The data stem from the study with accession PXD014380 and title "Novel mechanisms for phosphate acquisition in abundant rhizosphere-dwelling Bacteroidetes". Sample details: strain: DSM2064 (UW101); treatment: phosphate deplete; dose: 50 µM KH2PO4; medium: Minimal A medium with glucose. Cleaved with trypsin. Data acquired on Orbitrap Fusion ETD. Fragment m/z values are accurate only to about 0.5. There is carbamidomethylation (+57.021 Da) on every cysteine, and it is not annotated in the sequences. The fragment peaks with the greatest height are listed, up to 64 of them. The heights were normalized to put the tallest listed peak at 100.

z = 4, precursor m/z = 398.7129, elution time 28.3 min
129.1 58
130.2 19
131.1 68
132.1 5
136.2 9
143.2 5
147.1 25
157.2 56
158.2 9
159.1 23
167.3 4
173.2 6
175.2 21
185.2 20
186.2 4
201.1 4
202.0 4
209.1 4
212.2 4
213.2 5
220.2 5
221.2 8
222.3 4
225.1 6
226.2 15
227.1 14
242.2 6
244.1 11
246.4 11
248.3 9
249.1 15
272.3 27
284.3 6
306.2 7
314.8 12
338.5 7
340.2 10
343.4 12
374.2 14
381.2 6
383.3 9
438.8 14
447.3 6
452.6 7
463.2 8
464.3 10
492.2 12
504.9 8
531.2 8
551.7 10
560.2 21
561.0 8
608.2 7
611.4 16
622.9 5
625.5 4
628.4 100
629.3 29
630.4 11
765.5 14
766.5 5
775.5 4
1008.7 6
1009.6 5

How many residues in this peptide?
Number of residues: 14.

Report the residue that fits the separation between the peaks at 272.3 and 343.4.
Difference 71.1, in line with alanine (A) (residue mass 71.0).

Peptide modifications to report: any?
Modifications to report: none.

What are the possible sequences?
SAIALQDQHPNKNR (prob. 99%)

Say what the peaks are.
628.4 -> y5+, 131.1 -> a2+, 157.2 -> y1-H2O+, 629.3 -> y5+ isotope, 272.3 -> b3+, 159.1 -> b2+, 175.2 -> y1+, 611.4 -> y5-NH3+, 765.5 -> y6+, 314.8 -> y5++, 343.4 -> b4+, 244.1 -> a3+, 383.3 -> y6++, 504.9 -> y8++, 447.3 -> y7++, 1008.7 -> y8+, 766.5 -> y6+ isotope, 1009.6 -> y8+ isotope, 625.5 -> y10++

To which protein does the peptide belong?
Aldehyde dehydrogenase (NU08_0214, A0A444W4F7, Flavobacterium anhuiense), residues 252 to 265 (shared; other genes: 1).